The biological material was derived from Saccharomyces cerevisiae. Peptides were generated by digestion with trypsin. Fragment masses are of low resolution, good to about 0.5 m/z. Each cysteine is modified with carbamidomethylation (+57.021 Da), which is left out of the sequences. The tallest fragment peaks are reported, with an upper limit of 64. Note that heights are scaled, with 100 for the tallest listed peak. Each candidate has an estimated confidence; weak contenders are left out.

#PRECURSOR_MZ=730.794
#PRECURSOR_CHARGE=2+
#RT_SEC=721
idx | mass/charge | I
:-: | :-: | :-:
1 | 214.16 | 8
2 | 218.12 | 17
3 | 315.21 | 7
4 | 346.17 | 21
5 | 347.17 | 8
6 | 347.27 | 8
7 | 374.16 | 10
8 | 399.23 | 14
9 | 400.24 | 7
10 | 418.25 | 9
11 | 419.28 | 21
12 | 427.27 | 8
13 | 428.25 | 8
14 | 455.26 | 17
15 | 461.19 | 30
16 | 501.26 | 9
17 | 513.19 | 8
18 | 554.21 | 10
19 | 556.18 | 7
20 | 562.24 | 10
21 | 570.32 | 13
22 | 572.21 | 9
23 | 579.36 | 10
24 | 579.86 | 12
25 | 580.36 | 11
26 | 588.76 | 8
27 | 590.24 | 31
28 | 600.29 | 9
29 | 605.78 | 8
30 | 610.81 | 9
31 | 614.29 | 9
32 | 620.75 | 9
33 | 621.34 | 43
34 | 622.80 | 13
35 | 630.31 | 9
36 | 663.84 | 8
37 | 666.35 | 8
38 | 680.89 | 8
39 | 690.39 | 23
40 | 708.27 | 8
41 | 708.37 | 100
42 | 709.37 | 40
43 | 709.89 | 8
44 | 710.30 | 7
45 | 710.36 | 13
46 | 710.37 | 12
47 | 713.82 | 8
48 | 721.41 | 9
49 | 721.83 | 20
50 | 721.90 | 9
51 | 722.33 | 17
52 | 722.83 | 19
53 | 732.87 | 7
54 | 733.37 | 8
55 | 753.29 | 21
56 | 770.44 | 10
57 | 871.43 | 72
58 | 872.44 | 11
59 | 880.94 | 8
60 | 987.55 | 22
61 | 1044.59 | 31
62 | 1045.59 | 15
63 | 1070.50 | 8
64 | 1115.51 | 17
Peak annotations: 346.17: b3; 419.28: y3; 461.19: b4; 562.24: a5; 572.21: b5-H2O; 590.24: b5; 621.34: y5; 622.80: y10^2; 690.39: y6-H2O; 708.37: y6; 709.37: y6+i; 721.83: prec-H2O^2; 753.29: b6; 871.43: y7; 872.44: y7+i; 1115.51: y9
Ranked matches:
- SEEDEYSSDMIR (prob. 0.99)
Modified residues: none | Theoretical neutral mass: 1459.5773 Da | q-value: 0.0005 | Species: Saccharomyces cerevisiae